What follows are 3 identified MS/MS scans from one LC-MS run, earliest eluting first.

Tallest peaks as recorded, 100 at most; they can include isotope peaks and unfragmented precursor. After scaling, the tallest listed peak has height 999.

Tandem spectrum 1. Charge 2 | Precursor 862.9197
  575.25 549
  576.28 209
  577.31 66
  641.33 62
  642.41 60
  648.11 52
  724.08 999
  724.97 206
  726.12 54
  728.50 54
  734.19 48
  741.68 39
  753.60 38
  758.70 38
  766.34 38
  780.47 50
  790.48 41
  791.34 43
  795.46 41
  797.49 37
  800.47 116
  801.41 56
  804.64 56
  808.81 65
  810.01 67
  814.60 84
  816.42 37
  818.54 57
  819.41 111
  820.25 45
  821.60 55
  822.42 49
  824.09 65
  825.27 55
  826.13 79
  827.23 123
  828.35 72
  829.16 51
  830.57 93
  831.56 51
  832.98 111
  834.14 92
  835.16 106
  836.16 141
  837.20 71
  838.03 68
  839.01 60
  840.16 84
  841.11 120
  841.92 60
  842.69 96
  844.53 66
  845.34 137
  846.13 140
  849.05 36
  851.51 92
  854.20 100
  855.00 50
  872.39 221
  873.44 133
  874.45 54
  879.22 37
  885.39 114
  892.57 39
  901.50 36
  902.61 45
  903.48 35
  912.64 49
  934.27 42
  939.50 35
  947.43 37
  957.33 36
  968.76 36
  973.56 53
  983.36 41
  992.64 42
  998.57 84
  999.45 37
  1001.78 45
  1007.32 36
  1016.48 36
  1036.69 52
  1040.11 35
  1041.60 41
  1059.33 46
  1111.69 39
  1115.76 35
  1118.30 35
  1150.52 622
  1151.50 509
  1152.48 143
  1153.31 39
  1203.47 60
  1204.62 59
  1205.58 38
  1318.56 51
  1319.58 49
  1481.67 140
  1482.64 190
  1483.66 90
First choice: YDVRQELMDPAYPK [good, 90%]
Marked peaks:
y5	575.25
y12++	724.08
b6	791.34
b9	1150.52
b11	1318.56
b12	1481.67
precursor-H2O++	854.20
y5 13C	576.28
b9 13C	1151.50
b11 13C	1319.58

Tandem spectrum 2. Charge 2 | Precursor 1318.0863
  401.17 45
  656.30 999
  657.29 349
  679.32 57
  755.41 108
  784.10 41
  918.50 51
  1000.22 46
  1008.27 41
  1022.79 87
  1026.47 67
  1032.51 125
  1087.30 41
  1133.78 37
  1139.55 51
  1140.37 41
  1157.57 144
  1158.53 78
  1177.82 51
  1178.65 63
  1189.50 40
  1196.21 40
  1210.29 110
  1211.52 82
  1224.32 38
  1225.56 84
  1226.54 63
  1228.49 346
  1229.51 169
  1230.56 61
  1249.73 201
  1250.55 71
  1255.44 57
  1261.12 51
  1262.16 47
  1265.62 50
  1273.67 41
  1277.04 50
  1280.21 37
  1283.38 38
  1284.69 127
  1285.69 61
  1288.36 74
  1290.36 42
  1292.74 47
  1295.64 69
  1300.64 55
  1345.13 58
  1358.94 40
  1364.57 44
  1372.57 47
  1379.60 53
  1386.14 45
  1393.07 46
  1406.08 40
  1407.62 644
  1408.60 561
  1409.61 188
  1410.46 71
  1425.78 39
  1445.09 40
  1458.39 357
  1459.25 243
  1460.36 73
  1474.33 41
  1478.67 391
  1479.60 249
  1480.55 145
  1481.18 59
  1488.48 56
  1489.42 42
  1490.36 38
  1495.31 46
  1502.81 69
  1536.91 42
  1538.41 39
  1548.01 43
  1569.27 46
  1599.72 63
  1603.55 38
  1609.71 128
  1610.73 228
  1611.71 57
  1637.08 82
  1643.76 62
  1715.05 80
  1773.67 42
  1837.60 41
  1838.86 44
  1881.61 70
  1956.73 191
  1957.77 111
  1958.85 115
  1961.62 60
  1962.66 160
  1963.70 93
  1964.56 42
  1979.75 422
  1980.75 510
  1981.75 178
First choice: YADIESPSYMAPYDNYVPSAPER [firm, 99%]
Marked peaks:
y3	401.17
y6	656.30
y7	755.41
y8	918.50
y9	1032.51
y12	1407.62
y13	1478.67
y14	1609.71
y17	1956.73
y18++	1022.79
b6	679.32
b9	1026.47
b10	1157.57
b11	1228.49
b13	1488.48
b14	1603.55
b17	1979.75
b10-H2O	1139.55
b17-NH3	1962.66
y6 13C	657.29
b10-H2O 13C	1140.37
b10 13C	1158.53
b11 13C	1229.51
y12 13C	1408.60
y13 13C	1479.60
b13 13C	1489.42
y17 13C	1957.77
b17-NH3 13C	1963.70
b17 13C	1980.75

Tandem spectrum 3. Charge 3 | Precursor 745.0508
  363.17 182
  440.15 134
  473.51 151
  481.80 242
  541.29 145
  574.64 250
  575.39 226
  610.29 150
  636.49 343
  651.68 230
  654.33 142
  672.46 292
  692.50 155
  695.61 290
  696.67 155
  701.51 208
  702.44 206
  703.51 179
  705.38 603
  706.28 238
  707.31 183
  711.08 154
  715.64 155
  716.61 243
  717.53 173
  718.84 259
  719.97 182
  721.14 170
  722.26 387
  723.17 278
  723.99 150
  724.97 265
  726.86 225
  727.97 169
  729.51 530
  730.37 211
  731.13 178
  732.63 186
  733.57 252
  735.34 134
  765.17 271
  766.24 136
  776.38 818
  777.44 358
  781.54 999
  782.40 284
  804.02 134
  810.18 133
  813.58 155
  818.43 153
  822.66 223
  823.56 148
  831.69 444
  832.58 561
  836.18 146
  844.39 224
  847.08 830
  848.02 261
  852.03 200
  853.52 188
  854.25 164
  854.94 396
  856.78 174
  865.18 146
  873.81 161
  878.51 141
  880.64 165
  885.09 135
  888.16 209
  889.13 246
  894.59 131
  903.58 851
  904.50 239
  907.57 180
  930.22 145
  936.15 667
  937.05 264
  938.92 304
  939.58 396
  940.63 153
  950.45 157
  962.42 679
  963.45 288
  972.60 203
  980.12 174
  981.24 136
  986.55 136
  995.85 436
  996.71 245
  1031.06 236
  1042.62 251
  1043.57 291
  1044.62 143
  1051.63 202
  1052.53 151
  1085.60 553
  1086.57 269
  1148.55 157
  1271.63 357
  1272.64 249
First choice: ATALAIMGDKLWWADQVSEK [firm, 99%]
Marked peaks:
y3	363.17
y6	705.38
y7	776.38
y8	962.42
y9	1148.55
y11++	695.61
y13++	781.54
y14++	847.08
y15++	903.58
y16++	938.92
y17++	995.85
y18++	1031.06
b6	541.29
b7	672.46
b9	844.39
b10	972.60
b11	1085.60
b12	1271.63
b12++	636.49
b13++	729.51
b14++	765.17
b15++	822.66
b17++	936.15
b7-H2O	654.33
y6 13C	706.28
y7 13C	777.44
y8 13C	963.45
b11 13C	1086.57
b12 13C	1272.64

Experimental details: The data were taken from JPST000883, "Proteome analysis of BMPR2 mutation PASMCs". Sample source (organism): Mus musculus. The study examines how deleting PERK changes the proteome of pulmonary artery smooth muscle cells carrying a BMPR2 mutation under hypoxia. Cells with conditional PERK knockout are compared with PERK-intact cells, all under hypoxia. Recorded for this sample: material: pulmonary artery smooth muscle cells; treatment: hypoxia. Protease used: trypsin. Tandem mass spectra were obtained on Orbitrap Fusion ETD. Fragment tolerance: 0.5 m/z.